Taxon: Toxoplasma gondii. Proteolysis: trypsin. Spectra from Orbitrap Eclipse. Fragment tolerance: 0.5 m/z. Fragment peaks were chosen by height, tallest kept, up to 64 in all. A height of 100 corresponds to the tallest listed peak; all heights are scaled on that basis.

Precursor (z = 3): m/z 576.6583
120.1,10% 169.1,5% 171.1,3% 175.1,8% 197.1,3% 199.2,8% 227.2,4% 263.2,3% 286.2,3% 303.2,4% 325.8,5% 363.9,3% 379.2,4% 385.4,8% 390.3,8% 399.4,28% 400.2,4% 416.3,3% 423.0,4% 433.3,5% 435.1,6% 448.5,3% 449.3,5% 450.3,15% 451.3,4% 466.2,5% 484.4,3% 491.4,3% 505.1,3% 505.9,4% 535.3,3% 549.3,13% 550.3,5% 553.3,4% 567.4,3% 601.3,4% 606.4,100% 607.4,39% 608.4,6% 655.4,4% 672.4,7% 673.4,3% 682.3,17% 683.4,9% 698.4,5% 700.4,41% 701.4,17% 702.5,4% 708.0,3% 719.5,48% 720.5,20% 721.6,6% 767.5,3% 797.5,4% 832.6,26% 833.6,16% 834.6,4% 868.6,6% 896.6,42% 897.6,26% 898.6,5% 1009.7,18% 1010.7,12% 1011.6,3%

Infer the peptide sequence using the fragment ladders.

A neutral mass of 1726.953 Da follows from the precursor at m/z 576.6583 with charge 3+.

y series | from C-terminus | start H2O + H+ (19.018):
y1 175.1: +156.1 = R
y2 303.2: +128.1 = K/Q
y3 450.3: +147.1 = F
y4 549.3: +99.0 = V
y5 606.4: +57.1 = G
y6 719.5: +113.1 = L/I
y7 832.6: +113.1 = L/I
Step from the last y ion to MH+: 895.4 = residues left unassigned

b ladder, read from the N-terminal end, beginning with a proton (1.007):
b2 171.1: +170.1 = tentatively A + V, or G + L/I, order unknown
b(n) 553.3: +382.2 = residues left unassigned
b(n) 700.4: +147.1 = F
b(n) 797.5: +97.1 = P
b(n) 896.6: +99.1 = V
b(n) 1009.7: +113.1 = L/I

From these steps alone: [170.1][382.2]FPVLLGVF(K/Q)R. I and L are not distinguished.

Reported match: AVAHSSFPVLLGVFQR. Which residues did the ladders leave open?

170.1: AV, 170.106 by calculation
382.2: AHSS, 382.160 by calculation
Peptide mass: 1726.952 Da (calculated).

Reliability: 99%
Fragment assignments: 175.1 y1, 303.2 y2, 450.3 y3, 549.3 y4, 606.4 y5, 719.5 y6, 832.6 y7, 171.1 b2, 553.3 b6, 700.4 b7, 797.5 b8, 399.4 b8²⁺, 896.6 b9, 1009.7 b10, 286.2 y2-NH3, 433.3 y3-NH3, 535.3 b6-H2O, 682.3 b7-H2O, 672.4 a7, 120.1 imm(F), 451.3 y3 M+1, 550.3 y4 M+1, 607.4 y5 M+1, 683.4 b7-H2O M+1, 720.5 y6 M+1, 833.6 y7 M+1, 897.6 b9 M+1, 1010.7 b10 M+1